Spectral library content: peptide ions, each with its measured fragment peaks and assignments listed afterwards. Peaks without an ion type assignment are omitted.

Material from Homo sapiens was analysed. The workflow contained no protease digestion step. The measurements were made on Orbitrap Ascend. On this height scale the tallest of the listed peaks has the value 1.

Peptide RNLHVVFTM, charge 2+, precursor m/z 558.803
120.081 ... 0.361 imm. F
150.059 ... 0.044 y1
221.129 ... 0.228 internal FT-28
249.124 ... 0.138 internal FT
251.106 ... 0.199 y2
310.685 ... 0.338 b5^2+
380.165 ... 0.046 y3-18
384.236 ... 0.046 b3
398.173 ... 0.037 y3
484.278 ... 0.077 b8^2+
493.298 ... 0.074 a4
521.295 ... 0.611 b4
592.367 ... 0.100 a5
620.363 ... 0.301 b5
691.437 ... 0.261 a6
719.432 ... 1.000 b6
838.506 ... 0.227 a7
866.500 ... 0.469 b7
949.536 ... 0.316 b8-18
P(correct): 99%

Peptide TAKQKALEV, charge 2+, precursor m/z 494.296
145.097 ... 0.072 a2
173.092 ... 0.024 b2
229.118 ... 0.102 y2-18
247.130 ... 0.012 y2
328.199 ... 0.012 internal AKQ
371.236 ... 0.014 b7^2+
399.249 ... 0.010 y7-18^2+
429.242 ... 0.036 b4
485.782 ... 0.091 prec-17^2+
559.345 ... 0.031 y5
610.371 ... 0.010 b6-18
628.379 ... 0.023 b6
669.393 ... 0.013 y6-18
670.383 ... 0.017 y6-17
687.404 ... 0.053 y6
713.470 ... 0.015 a7
724.445 ... 0.012 b7-17
741.462 ... 0.060 b7
797.492 ... 0.011 y7-18
815.498 ... 0.262 y7
842.507 ... 0.039 a8
852.494 ... 0.030 b8-18
870.511 ... 0.169 b8
886.532 ... 0.082 y8
987.583 ... 1.000 prec
P(correct): 99%

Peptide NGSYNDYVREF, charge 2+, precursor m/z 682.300
120.081 ... 0.113 imm. F
136.076 ... 0.431 imm. Y
144.077 ... 0.060 a2
155.045 ... 0.081 b2-17
166.087 ... 0.072 y1
172.072 ... 0.141 b2
223.108 ... 0.172 internal SY-28
241.093 ... 0.301 b3-18
242.078 ... 0.076 b3-17
251.104 ... 0.041 internal SY
259.104 ... 0.126 b3
277.119 ... 0.080 y2-18
278.113 ... 0.040 internal YN
393.141 ... 0.052 internal YND
404.157 ... 0.041 b4-18
451.230 ... 0.505 y3
548.279 ... 0.035 internal YVRE
550.298 ... 0.388 y4
634.212 ... 0.043 b6-17
713.363 ... 0.626 y5
828.388 ... 0.628 y6
925.408 ... 0.122 y7-17
942.431 ... 1.000 y7
1105.495 ... 0.986 y8
1192.530 ... 0.438 y9
1249.554 ... 0.129 y10
P(correct): 99%

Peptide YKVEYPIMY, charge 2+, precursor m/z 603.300
136.076 ... 0.428 imm. Y
182.081 ... 0.479 y1
183.150 ... 0.146 internal PI-28
211.144 ... 0.067 internal PI
229.118 ... 0.043 internal VE
292.166 ... 0.082 b2
313.122 ... 0.478 y2
342.185 ... 0.053 internal PIM
391.234 ... 0.058 b3
392.181 ... 0.045 internal VEY
520.279 ... 0.102 b4
523.258 ... 0.120 y4
655.345 ... 0.060 a5
665.328 ... 0.032 b5-18
666.316 ... 0.042 b5-17
683.339 ... 0.222 b5
686.321 ... 0.060 y5
752.399 ... 0.132 a6
780.389 ... 0.364 b6
865.483 ... 0.191 a7
875.473 ... 0.062 b7-18
893.477 ... 1.000 b7
996.529 ... 0.043 a8
1024.518 ... 0.365 b8
P(correct): 99%